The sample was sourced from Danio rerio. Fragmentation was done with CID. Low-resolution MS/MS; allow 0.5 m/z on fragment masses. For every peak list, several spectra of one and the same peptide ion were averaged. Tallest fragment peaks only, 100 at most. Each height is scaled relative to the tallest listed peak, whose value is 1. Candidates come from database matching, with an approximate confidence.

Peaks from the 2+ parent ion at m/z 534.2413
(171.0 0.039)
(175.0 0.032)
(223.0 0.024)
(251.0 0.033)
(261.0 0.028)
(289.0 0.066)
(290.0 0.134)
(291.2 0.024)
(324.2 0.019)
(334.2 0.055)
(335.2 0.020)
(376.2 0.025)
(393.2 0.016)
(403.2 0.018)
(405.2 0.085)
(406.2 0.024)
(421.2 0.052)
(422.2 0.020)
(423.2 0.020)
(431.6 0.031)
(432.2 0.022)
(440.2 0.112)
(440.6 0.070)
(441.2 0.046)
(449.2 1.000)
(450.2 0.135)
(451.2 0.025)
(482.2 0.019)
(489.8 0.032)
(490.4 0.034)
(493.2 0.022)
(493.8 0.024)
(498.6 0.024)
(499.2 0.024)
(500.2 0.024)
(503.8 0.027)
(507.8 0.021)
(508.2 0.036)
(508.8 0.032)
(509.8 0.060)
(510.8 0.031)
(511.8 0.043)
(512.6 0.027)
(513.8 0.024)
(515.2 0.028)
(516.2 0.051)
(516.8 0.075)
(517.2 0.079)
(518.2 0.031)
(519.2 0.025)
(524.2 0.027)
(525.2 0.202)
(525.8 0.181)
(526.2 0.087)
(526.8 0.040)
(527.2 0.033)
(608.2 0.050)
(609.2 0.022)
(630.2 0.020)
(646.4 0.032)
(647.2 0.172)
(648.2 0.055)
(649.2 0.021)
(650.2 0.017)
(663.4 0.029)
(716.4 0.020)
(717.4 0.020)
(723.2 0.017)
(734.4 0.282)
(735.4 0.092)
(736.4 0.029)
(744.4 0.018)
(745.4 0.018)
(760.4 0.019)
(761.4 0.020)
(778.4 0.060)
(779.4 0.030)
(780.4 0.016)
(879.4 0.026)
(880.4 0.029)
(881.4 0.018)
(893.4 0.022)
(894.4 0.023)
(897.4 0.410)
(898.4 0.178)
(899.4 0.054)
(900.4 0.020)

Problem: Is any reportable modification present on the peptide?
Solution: No reportable modification.

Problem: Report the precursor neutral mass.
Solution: 1066.468 Da, from (m/z − 1.00728) × 2.

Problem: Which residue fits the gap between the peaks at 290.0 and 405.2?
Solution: The residue matching the gap of 115.2 is aspartate (D), residue mass 115.0.

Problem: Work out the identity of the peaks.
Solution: 290.0 -> y2; 334.2 -> b3; 403.2 -> b4-H2O; 405.2 -> y3; 406.2 -> y3 iso1; 421.2 -> b4; 422.2 -> b4 iso1; 440.2 -> y7-H2O 2+; 449.2 -> y7 2+; 515.2 -> y4-H2O; 516.2 -> y4-NH3; 517.2 -> b5-H2O; 525.2 -> prec-H2O 2+; 646.4 -> b6-NH3; 647.2 -> y5; 648.2 -> y5 iso1; 663.4 -> b6; 716.4 -> y6-H2O; 734.4 -> y6; 735.4 -> y6 iso1; 778.4 -> b7; 779.4 -> b7 iso1; 879.4 -> y7-H2O; 880.4 -> y7-NH3; 881.4 -> y7-NH3 iso1; 893.4 -> b8; 897.4 -> y7; 898.4 -> y7 iso1

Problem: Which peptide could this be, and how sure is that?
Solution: AVYSNQDDR, high, 99%

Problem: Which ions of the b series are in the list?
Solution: b3, b4, b6, b7 and b8.

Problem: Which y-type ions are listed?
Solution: y2, y3, y5, y6 and y7.